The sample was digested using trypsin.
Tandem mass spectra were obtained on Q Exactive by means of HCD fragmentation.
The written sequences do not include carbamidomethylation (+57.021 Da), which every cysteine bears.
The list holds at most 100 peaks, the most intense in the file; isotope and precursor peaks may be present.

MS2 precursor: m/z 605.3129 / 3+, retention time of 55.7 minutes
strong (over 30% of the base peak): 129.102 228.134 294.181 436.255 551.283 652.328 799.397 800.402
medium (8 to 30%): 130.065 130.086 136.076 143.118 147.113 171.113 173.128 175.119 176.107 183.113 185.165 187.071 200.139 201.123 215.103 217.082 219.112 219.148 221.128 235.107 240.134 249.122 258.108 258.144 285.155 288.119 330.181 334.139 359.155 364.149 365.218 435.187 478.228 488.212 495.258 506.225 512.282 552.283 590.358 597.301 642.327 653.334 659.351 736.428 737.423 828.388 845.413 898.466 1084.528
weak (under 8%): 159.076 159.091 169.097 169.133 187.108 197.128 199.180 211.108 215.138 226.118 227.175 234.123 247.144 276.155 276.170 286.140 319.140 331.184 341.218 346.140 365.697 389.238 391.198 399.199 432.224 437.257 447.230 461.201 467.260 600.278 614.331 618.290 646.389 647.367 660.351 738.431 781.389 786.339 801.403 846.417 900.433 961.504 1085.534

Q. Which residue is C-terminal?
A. K, that is, lysine.

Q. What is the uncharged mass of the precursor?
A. By the relation M = (m/z − 1.00728) × 3, M is 1812.917 Da.

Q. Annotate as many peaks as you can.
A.
  147.113 y1 +K
  294.181 y2 +F
  365.218 y3 +A
  183.113 y3++
  436.255 y4 +A
  551.283 y5 +D
  652.328 y6 +T
  799.397 y7 +F
  898.466 y8 +V
  1084.528 y10 +DA
  228.134 b2 +IN
  341.218 b3 +L
  512.282 b5 +GN
  659.351 b6 +F
  845.413 b8 +AD
  129.102 y1-H2O
  130.086 y1-NH3
  276.170 y2-H2O
  781.389 y7-H2O
  391.198 y7-H2O++
  211.108 b2-NH3
  495.258 b5-NH3
  642.327 b6-NH3
  828.388 b8-NH3
  200.139 a2
  143.118 int(LG-CO)
  159.076 int(AD-CO)
  171.113 int(LG)
  187.071 int(AD)
  217.082 int(TD)
  219.112 int(FA)
  219.148 int(VF-CO)
  221.128 int(FT-CO)
  247.144 int(VF)
  249.122 int(FT)
  258.108 int(ADA)
  285.155 int(NLG)
  286.140 int(DAV)
  288.119 int(TDA)
  319.140 int(GNF)
  334.139 int(FAD)
  346.140 int(FTD-H2O)
  359.155 int(TDAA)
  364.149 int(FTD)
  399.199 int(NLGN)
  432.224 int(LGNF)
  435.187 int(FTDA)
  437.257 y4 isotope
  552.283 y5 isotope
  653.334 y6 isotope
  660.351 b6 isotope
  800.402 y7 isotope
  801.403 y7 2nd isotope
  846.417 b8 isotope
  1085.534 y10 isotope

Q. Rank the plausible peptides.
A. INLGNFADAVFTDAAFK - highly likely, 90%

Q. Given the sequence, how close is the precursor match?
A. Error +6.7 ppm vs. calculated m/z 605.3088.

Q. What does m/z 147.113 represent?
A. Peak at m/z 147.113, assigned y1: the last residue (K), charge 1+.

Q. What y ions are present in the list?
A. y1, y2, y3, y4, y5, y6, y7, y8 and y10.

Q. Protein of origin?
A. Glycosyltransferase 36 (Cthe_2989, A3DJQ6, Acetivibrio thermocellus), residues 26 to 42.